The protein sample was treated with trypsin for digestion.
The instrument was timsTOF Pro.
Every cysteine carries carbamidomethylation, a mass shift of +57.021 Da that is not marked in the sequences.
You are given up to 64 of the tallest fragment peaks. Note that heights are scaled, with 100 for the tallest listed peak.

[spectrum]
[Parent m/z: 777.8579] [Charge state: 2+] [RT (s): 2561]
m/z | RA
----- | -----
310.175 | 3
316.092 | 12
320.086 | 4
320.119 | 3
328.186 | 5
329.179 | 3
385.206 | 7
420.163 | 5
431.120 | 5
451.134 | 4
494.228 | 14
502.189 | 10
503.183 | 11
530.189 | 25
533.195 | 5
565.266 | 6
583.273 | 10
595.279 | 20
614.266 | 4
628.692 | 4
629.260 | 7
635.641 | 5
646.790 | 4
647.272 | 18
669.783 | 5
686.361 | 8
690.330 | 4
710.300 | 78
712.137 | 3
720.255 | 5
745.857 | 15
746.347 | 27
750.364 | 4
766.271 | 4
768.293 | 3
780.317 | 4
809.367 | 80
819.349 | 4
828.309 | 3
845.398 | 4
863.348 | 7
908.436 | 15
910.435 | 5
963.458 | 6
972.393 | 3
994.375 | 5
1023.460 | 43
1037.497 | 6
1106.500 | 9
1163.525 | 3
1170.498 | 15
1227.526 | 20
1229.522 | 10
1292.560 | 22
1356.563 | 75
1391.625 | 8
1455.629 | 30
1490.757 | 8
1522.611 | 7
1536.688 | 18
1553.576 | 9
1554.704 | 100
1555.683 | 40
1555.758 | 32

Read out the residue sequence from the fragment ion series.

Converting the precursor at m/z 777.8579 (2+) to neutral mass gives 1553.701 Da.

y series, read from the C-terminus, beginning at water plus a proton (19.018):
y? 494.228: +475.210 = residues left unassigned
y? 595.279: +101.051 = T
y? 710.300: +115.021 = D
y? 809.367: +99.067 = V
y? 908.436: +99.069 = V
y? 1023.460: +115.024 = D
y? 1170.498: +147.038 = M(+15.99)
y? 1227.526: +57.028 = G
y? 1356.563: +129.037 = E
y? 1455.629: +99.066 = V
Delta mass, final y ion to intact peptide (MH+): 99.08 = V

b ladder from the N-terminus, baseline proton = 1.007:
b? 328.186: +327.179 = residues left unassigned
b? 385.206: +57.020 = G
b? 647.272: +262.066 = a gap that fits D + M(+15.99), or M + M (order open)
b? 746.347: +99.075 = V
b? 845.398: +99.051 = V

Combined: VVEGM(ox)DVVDT<gap 475.210>. These steps give only the mass of each gap.

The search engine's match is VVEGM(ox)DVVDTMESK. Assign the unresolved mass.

The gap of 475.210 is MESK, calculated 475.210.
Calculated mass 1553.695 Da; observed 1553.701 Da.

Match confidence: secure
Explained peaks: y4 494.23 | y5 +T 595.28 | y6 +D 710.30 | y7 +V 809.37 | y8 +V 908.44 | y9 +D 1023.46 | y10 +M(ox) 1170.50 | y11 +G 1227.53 | y11²⁺ 614.27 | y12 +E 1356.56 | y13 +V 1455.63 | b3 +VVE 328.19 | b4 +G 385.21 | b6 +M(ox)D 647.27 | b7 +V 746.35 | b8 +V 845.40 | y10-CH4SO 1106.50 | y11-CH4SO 1163.53 | y12-CH4SO 1292.56 | y12-H2O²⁺ 669.78 | y13-CH4SO 1391.63 | b3-H2O 310.18 | b6-CH4SO 583.27 | b6-H2O 629.26 | precursor-CH4SO²⁺ 745.86 | precursor 1554.70